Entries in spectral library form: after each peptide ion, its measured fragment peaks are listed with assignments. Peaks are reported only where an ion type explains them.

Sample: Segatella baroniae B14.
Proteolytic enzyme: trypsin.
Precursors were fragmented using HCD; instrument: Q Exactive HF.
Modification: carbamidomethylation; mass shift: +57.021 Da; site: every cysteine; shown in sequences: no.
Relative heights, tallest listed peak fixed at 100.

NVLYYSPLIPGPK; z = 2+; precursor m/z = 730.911
129.102|13 <y1-18>
130.086|6 <y1-17>
136.076|41 <imm Y>
147.113|10 <y1>
186.123|56 <a2>
211.143|5 <int PL>
214.118|48 <b2>
244.165|9 <y2>
249.159|15 <int LY-28>
277.154|11 <int LY>
298.175|3 <int SPL>
299.208|4 <a3>
301.185|4 <y3>
327.202|35 <b3>
398.239|100 <y4>
511.324|5 <y5>
721.462|23 <y7>
808.494|20 <y8>
971.556|26 <y9>
1134.617|22 <y10>
1247.702|14 <y11>
Match probability: 99%

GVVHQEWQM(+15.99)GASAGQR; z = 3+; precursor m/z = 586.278
129.102|16 <a2>
157.097|5 <b2>
158.092|5 <y1-17>
159.092|25 <imm W>
175.119|11 <y1>
186.087|6 <int GQ>
205.064|5 <int M(+15.99)G>
237.135|5 <int VH>
266.124|6 <int HQ>
343.171|5 <y3-17>
360.199|18 <y3>
393.224|10 <b4>
395.167|5 <int HQE>
418.707|8 <b7^2+>
431.236|22 <y4>
452.208|8 <y9-18^2+>
482.734|6 <b8^2+>
494.234|5 <int VHQE>
501.244|4 <y5-17>
518.268|84 <y5>
521.284|13 <b5>
556.254|5 <b9^2+>
564.948|4 <prec-64^3+>
589.306|22 <y6>
628.314|5 <y7-18>
629.302|4 <y7-17>
646.327|100 <y7>
650.326|42 <b6>
729.364|38 <y8-64>
793.362|26 <y8>
836.406|21 <b7>
857.421|6 <y9-64>
904.396|5 <y9-17>
964.464|15 <b8>
Match probability: 99%